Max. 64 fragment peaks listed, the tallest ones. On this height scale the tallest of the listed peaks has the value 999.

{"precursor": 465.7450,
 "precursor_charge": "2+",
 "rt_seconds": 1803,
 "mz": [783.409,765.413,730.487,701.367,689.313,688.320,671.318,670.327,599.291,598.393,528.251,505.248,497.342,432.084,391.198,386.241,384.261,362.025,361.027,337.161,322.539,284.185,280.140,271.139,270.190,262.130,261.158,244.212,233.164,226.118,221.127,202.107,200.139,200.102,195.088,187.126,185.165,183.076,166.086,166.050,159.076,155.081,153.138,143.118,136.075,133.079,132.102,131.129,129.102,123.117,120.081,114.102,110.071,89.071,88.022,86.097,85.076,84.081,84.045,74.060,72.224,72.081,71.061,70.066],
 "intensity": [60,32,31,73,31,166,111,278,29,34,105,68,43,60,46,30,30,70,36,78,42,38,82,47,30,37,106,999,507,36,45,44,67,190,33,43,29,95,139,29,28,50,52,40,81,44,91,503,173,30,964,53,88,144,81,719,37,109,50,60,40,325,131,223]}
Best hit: FLAAHGPAF (very strong, 99%)
Mods: none
Monoisotopic mass: 929.4759 Da
Precursor mass error: -0.5 ppm
Intensity explained: 44%
Bonds covered: 6 of 8
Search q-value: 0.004
From protein: Bis(5'-adenosyl)-triphosphatase ENPP4 (ENPP4, Q9Y6X5)
Taxon: Homo sapiens
Order not fixed by the main ion series: G6-A8
Fragment assignments:
120.08	Imm-F
86.10	Imm-L/I
233.16	a2
670.33	y7
70.07	Imm-P
166.09	y1
261.16	b2
528.25	y5
110.07	Imm-H
280.14	int AAH
337.16	int AAHG
783.41	y8
155.08	int GP
391.20	y4
226.12	int GPA
195.09	int HG
765.41	b8
599.29	y6

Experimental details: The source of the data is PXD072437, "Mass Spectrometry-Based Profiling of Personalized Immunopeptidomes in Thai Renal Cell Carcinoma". Sample source (organism): Homo sapiens. The sample: material: kidney tumour tissue; clinical group: renal cell carcinoma; extract: HLA class I immunopeptides (W6/32 immunoprecipitation); fraction: 4. The peptides were measured without protease digestion. Acquired on Q Exactive HF.